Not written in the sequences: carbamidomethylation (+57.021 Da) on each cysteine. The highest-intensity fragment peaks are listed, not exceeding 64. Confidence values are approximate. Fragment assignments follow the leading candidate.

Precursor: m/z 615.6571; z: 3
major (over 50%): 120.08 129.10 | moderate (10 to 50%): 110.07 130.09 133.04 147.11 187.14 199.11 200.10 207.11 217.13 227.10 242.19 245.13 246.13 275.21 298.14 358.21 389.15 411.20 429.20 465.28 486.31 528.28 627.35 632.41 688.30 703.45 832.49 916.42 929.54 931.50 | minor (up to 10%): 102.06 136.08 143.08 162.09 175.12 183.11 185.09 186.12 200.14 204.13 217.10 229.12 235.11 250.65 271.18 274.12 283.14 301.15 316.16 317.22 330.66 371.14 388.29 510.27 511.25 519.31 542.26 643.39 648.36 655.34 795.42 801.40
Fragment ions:
m/z 147.11: y1
m/z 275.21: y2
m/z 388.29: y3
m/z 632.41: y5
m/z 703.45: y6
m/z 832.49: y7
m/z 929.54: y8
m/z 465.28: y8(2+)
m/z 301.15: b3
m/z 528.28: b5
m/z 688.30: b6
m/z 801.40: b7
m/z 916.42: b8
m/z 129.10: y1-H2O
m/z 130.09: y1-NH3
m/z 283.14: b3-H2O
m/z 411.20: b4-H2O
m/z 510.27: b5-H2O
m/z 511.25: b5-NH3
m/z 298.14: PEA internal
m/z 316.16: APF internal
m/z 358.21: PFL internal
m/z 389.15: CLD internal
m/z 486.31: PFLK internal
m/z 542.26: PEAPF internal
m/z 655.34: PEAPFL internal
m/z 102.06: Imm-E
m/z 120.08: Imm-F
m/z 133.04: Imm-C(cam)
Proposed peptide: N(deam)GKQVCLDPEAPFLKK - 0.95
PTMs: deamidation on N1
Formula: C82H133N21O25S
Explained intensity: 59%
Backbone bonds with an ion: 11 of 15
Protein: C-X-C motif chemokine 6 (CXCL6, P80162)
Position in protein: 86-101
Protein's organism: Homo sapiens
Likely co-fragmented peptide: FSEAFETTLGK/2 at m/z 615.31, with y2 204.13, b2 235.11, y3 317.22, y5 519.31, y6 648.36, y7 795.42

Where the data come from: Biological source: Homo sapiens. Sample details: material: cell culture supernatant; extract: secreted protein fraction; treatment: interleukin 1-beta; method: data-dependent LC-MS/MS, Q Exactive, label-free. Digestion of the proteins employed trypsin. How were the ions fragmented? By HCD.